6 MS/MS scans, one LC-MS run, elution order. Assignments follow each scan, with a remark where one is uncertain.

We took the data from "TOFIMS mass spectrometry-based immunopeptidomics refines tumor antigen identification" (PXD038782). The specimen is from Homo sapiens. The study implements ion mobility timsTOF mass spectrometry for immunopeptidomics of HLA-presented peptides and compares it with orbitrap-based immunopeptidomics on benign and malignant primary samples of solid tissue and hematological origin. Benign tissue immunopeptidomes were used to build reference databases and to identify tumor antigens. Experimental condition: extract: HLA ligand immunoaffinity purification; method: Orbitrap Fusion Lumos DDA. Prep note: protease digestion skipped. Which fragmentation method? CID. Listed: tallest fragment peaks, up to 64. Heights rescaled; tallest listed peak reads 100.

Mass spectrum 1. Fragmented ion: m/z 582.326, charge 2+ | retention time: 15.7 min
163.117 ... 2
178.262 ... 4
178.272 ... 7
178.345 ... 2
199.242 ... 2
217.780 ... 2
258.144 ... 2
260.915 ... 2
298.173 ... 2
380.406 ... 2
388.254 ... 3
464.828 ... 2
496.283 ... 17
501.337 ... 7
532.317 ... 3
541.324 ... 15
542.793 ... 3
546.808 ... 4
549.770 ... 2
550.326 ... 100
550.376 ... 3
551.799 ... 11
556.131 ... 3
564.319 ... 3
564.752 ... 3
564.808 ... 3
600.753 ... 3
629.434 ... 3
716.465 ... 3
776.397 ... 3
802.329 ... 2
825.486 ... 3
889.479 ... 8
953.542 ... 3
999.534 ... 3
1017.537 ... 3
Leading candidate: ATM[Oxidation]QSKLIQK
P(correct): 99%
Fragment ions: 550.326 p-CH4SO 2+ | 496.283 y8 2+ | 889.479 b8 | 501.337 y4 | 546.808 y9 2+ | 716.465 y6 | 1017.537 b9 | 776.397 b7 | 388.254 y3 | 629.434 y5 | 953.542 b9-CH4SO | 825.486 b8-CH4SO | 999.534 b9-H2O | 258.144 y2-NH3

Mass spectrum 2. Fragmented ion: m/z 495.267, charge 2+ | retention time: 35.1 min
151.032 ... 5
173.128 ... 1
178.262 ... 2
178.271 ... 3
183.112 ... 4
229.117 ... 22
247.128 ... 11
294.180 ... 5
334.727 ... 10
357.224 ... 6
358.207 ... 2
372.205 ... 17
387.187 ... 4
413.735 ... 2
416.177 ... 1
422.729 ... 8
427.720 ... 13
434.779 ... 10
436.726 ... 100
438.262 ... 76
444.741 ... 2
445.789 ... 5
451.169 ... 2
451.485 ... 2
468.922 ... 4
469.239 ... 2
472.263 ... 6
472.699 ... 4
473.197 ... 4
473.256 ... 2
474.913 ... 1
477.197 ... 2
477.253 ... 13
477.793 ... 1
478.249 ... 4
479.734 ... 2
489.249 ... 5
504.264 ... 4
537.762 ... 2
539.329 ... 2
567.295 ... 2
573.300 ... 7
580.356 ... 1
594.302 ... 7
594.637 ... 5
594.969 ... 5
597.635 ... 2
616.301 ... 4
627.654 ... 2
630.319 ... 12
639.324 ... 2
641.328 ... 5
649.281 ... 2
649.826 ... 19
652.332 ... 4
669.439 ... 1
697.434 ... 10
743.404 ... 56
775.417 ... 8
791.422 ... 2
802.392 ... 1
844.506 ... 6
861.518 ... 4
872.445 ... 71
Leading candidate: RTVESGLEV
P(correct): 90%
Fragment ions: 436.726 b8 2+ | 872.445 b8 | 743.404 b7 | 229.117 y2-H2O | 372.205 b7 2+ | 427.720 b8-H2O 2+ | 630.319 b6 | 247.128 y2 | 573.300 b5 | 357.224 b3 | 387.187 int(ESGL) | 504.264 y5 | 469.239 b4-NH3

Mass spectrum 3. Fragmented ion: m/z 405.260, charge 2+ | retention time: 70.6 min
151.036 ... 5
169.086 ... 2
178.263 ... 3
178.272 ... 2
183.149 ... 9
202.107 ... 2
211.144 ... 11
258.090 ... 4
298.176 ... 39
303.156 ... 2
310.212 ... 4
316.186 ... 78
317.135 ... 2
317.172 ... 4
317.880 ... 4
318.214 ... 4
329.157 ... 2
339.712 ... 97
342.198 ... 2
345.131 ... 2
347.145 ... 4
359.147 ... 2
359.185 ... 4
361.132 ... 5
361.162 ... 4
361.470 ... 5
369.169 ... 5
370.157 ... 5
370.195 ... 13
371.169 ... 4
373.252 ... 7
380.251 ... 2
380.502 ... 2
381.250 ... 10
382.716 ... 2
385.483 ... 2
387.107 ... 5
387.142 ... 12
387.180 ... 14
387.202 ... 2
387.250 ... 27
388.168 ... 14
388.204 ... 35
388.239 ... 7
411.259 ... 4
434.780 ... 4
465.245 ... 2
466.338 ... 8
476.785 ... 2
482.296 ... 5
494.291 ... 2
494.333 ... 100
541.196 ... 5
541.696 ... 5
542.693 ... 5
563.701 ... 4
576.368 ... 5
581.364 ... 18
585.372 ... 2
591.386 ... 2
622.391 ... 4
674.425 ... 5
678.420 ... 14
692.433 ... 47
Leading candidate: LPVALPTV
P(correct): 90%
Fragment ions: 494.333 b5 | 316.186 y3 | 692.433 b7 | 298.176 y3-H2O | 581.364 y6-H2O | 678.420 y7-H2O | 211.144 b2 | 381.250 b4 | 183.149 a2 | 466.338 a5 | 674.425 b7-H2O | 482.296 y5-H2O | 310.212 b3 | 411.259 y4-H2O | 591.386 b6

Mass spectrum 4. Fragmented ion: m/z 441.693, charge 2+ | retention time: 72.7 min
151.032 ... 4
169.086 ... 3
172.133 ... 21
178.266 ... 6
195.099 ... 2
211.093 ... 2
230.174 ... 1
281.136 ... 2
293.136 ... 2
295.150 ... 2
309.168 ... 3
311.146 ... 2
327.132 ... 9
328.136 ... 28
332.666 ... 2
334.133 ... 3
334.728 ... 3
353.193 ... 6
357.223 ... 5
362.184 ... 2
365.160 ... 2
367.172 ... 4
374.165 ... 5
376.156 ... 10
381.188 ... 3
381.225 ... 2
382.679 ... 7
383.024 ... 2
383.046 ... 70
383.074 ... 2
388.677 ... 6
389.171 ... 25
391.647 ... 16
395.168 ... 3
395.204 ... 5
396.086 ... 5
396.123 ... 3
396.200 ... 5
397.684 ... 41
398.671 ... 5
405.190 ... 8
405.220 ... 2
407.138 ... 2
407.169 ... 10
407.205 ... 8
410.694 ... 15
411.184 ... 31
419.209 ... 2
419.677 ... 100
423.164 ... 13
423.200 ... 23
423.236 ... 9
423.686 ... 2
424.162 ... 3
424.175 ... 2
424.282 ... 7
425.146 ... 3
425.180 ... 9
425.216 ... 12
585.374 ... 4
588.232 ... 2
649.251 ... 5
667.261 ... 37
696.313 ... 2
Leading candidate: none found

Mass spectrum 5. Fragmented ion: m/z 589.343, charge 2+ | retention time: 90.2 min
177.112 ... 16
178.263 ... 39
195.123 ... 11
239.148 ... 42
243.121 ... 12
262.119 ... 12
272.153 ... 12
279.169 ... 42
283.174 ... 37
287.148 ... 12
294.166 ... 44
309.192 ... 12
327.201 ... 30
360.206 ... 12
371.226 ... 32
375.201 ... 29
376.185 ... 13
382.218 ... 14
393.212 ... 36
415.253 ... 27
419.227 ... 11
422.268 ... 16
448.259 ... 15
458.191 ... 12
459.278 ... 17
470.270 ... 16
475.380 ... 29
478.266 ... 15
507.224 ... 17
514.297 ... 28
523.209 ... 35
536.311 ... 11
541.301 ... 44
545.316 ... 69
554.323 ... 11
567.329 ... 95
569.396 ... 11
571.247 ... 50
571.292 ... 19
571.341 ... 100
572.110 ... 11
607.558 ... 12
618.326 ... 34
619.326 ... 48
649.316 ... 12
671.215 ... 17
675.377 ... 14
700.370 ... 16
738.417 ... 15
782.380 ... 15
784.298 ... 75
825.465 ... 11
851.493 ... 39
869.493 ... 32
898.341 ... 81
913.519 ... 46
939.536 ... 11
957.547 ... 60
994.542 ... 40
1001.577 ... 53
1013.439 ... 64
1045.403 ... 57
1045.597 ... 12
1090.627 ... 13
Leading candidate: not identified

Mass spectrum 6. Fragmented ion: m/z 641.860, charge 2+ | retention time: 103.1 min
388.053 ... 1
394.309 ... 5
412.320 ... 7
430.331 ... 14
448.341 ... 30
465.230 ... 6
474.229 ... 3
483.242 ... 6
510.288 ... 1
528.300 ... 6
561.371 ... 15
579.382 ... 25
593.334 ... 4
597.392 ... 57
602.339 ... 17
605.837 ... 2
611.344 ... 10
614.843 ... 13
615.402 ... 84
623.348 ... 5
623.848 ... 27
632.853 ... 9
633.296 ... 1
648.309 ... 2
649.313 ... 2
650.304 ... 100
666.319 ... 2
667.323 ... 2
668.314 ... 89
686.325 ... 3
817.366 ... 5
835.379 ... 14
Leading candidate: unidentified